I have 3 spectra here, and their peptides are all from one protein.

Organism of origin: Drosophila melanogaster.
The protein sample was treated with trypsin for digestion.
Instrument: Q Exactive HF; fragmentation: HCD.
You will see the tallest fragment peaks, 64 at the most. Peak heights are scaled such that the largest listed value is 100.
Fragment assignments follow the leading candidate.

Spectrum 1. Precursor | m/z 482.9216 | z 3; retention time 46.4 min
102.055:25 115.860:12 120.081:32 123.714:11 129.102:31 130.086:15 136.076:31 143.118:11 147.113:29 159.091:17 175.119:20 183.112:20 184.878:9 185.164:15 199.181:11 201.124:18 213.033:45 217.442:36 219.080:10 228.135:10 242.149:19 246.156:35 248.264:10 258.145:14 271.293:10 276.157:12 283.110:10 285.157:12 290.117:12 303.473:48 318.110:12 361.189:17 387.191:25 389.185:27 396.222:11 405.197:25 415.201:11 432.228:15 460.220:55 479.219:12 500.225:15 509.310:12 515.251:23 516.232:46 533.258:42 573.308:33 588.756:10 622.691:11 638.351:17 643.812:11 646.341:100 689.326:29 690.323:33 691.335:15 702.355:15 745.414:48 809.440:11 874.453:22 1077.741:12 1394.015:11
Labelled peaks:
147.113	y1 +K
276.157	y2 +E
405.197	y3 +E
533.258	y4 +Q
646.341	y5 +L
745.414	y6 +V
874.453	y7 +E
389.185	b4
460.220	b5 +A
573.308	b6 +L
702.355	b7 +E
129.102	y1-18
130.086	y1-17
258.145	y2-18
387.191	y3-18
515.251	y4-18
516.232	y4-17
396.222	b5-64
509.310	b6-64
638.351	b7-64
143.118	a2
361.189	a4
432.228	a5
219.080	AM(+15.99) internal
242.149	LQ internal
290.117	AM(+15.99)A internal
102.055	imm(E)
Peptide: VAM(+15.99)AALEVLQEEK [confident]

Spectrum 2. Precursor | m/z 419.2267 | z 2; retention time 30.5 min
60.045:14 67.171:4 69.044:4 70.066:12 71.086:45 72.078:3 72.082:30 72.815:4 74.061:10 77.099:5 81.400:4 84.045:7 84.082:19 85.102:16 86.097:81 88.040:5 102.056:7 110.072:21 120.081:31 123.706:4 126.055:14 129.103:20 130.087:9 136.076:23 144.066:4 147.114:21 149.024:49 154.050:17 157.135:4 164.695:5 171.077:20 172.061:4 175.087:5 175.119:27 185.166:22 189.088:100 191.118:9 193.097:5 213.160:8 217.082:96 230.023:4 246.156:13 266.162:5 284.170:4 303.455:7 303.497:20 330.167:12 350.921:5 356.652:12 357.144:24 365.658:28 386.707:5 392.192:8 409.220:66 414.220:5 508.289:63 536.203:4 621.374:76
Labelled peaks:
175.119	y1 +R
246.156	y2 +A
409.220	y3 +Y
508.289	y4 +V
621.374	y5 +L
217.082	b2 +SE
330.167	b3 +L
392.192	y3-17
60.045	a1
189.088	a2
185.166	LV-28 internal
213.160	LV internal
72.082	imm(V)
84.045	imm(E-18)
86.097	imm(L/I)
102.056	imm(E)
136.076	imm(Y)
Peptide: SELVYAR [confident]

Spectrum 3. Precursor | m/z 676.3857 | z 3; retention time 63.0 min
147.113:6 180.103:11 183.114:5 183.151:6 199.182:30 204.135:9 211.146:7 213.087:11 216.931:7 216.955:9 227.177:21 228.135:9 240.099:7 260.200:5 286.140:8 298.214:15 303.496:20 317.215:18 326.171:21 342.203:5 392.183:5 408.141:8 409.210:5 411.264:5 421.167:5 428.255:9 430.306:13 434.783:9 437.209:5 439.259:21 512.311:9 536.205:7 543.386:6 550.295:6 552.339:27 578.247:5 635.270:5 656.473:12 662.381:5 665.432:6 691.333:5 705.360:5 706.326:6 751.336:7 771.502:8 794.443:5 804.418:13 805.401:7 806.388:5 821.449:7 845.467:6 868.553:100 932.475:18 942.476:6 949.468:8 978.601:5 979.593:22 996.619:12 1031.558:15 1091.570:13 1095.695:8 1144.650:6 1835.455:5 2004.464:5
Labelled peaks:
147.113	y1 +K
204.135	y2 +G
317.215	y3 +L
430.306	y4 +I
543.386	y5 +L
656.473	y6 +I
771.502	y7 +D
868.553	y8 +P
434.783	y8^2
996.619	y9 +Q
1095.695	y10 +V
227.177	b2 +LL
298.214	b3 +A
512.311	b5 +VD
804.418	b7 +YE
932.475	b8 +Q
1031.558	b9 +V
978.601	y9-18
979.593	y9-17
199.182	a2
213.087	PD internal
228.135	QV internal
286.140	AVD internal
326.171	PDI internal
342.203	DIL internal
408.141	DYE internal
439.259	PDIL internal
536.205	DYEQ internal
552.339	PDILI internal
Peptide: LLAVDYEQVQPDILILGK [confident]

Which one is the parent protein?
Ornithine aminotransferase, mitochondrial (Oat, Q9VW26).

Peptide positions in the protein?
SELVYAR (34-40), LLAVDYEQVQPDILILGK (269-286), VAMAALEVLQEEK (326-338).

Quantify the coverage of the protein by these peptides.
They cover 9% of the protein, 38 of its 431 residues.